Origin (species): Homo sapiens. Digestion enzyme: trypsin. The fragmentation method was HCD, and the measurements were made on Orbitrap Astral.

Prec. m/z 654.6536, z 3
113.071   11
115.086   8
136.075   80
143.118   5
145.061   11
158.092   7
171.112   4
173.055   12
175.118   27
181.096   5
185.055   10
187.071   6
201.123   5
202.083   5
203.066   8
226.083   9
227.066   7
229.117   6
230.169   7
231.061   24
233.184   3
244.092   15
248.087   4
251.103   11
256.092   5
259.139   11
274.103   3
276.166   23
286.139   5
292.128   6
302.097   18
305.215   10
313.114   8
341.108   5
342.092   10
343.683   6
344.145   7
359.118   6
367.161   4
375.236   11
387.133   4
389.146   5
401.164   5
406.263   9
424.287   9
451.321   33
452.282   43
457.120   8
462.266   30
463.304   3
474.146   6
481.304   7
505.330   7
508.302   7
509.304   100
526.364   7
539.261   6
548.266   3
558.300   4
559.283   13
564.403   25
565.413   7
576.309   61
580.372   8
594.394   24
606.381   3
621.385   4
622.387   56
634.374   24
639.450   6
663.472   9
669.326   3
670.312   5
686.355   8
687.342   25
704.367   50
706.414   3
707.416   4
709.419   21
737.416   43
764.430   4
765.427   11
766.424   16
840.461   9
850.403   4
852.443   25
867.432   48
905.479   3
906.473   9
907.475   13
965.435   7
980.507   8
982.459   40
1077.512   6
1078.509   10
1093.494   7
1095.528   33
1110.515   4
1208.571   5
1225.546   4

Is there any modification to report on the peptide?
Yes, the peptide is modified: a TMTpro tag on the N-terminus.

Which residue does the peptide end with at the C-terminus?
R, that is, arginine.

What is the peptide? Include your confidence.
- [+304.2071]-FGIDDQDYQNSVTR: very strong

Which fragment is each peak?
175.12: y1
276.17: y2
375.24: y3
462.27: y4
576.31: y5
704.37: y6
867.43: y7
982.46: y8
1110.52: y9
1225.55: y10
452.28: b1
509.30: b2
622.39: b3
737.42: b4
852.44: b5
980.51: b6
1095.53: b7
158.09: y1-17
259.14: y2-17
558.30: y5-18
559.28: y5-17
686.36: y6-18
687.34: y6-17
343.68: y6-18(2+)
850.40: y7-17
965.44: y8-17
1093.49: y9-17
1077.51: b7-18
1078.51: b7-17
424.29: a1
594.39: a3
709.42: a4
143.12: int. GI-28
171.11: int. GI
201.12: int. VT
202.08: int. NS
203.07: int. DD-28
229.12: int. ID
231.06: int. DD
244.09: int. DQ
286.14: int. GID
292.13: int. YQ
344.15: int. IDD
359.12: int. DDQ
401.16: int. GIDD
474.15: int. DDQD
136.08: immonium Y
305.22: whole tag

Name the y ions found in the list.
y1, y2, y3, y4, y5, y6, y7, y8, y9 and y10.